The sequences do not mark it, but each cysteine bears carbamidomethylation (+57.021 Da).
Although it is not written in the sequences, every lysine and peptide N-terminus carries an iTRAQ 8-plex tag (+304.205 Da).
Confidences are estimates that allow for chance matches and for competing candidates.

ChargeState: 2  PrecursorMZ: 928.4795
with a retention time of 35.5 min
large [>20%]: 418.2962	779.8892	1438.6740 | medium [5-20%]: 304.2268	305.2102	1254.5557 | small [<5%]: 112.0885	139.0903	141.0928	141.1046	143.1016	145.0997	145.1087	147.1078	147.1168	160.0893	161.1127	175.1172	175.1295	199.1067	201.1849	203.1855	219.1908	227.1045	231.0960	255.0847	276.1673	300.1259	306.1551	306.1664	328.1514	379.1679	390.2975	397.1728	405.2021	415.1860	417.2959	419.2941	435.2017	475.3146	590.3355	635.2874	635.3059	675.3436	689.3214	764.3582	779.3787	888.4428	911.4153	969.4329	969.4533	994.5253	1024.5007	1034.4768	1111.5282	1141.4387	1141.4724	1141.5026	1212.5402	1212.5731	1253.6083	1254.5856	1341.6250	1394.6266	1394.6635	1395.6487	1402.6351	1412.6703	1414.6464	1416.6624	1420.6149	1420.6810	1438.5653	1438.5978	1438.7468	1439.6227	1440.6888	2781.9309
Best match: LPETSLFETEETR
Estimated confidence: almost certain
Molecular formula: C74[13C]7H130N19[15N]O29
Calculated mass: 1854.9518 Da
Error: -3.9 ppm
Cleavages seen: 10 of 12
From protein: Lysine--tRNA ligase (Kars1, Q99MN1)
Peak labels:
mz,ion
112.0885,imm. R-NH3
175.1172,y1
199.1067,int(PE-CO)
227.1045,int(PE)
231.0960,int(ET)
276.1673,y2
328.1514,int(PET)
390.2975,a1
405.2021,y3
415.1860,int(PETS)
418.2962,b1
635.3059,y5
911.4153,y7
1024.5007,y8
1111.5282,y9
1212.5731,y10
1341.6250,y11
1420.6810,y12-H2O
1438.6740,y12

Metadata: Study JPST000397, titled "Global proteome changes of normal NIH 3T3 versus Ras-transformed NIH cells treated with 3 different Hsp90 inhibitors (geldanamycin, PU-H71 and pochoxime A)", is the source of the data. The sample analysed here came from Mus musculus. Conditions of this sample: material: cultured fibroblast cells; time: 24 h treatment; medium: DMEM with 10% fetal bovine serum; mixed in run: normal NIH-3T3 and Ras-transformed NIH-3T3 cells treated with vehicle (DMSO), geldanamycin, PU-H71 or pochoxime A. The proteins underwent trypsin digestion. Note that the instrument was TripleTOF 5600.